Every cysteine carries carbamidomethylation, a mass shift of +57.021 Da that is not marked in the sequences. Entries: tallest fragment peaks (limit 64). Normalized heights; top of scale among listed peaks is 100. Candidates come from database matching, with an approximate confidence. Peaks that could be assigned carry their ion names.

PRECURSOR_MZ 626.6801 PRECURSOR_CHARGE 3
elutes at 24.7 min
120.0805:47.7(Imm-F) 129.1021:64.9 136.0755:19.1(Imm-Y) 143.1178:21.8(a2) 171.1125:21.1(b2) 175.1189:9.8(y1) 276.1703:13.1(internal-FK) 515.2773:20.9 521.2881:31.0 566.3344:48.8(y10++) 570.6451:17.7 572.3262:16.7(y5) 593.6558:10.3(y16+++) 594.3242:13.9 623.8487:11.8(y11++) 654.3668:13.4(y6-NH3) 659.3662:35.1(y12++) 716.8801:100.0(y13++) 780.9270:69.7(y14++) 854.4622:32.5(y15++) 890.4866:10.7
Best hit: VAFKDADYALLVGSRPR (99%)
Mods: none | Elemental formula: C85H136N24O24 | Residues the ladder does not order: Y8-V12, G13-P16

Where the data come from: Conditions of this sample: material: biological traces on historical clothing; extract: SDS-PAGE single band, trypsin digest. Proteins were digested with trypsin. The mass spectrometer used for acquisition was Orbitrap Astral.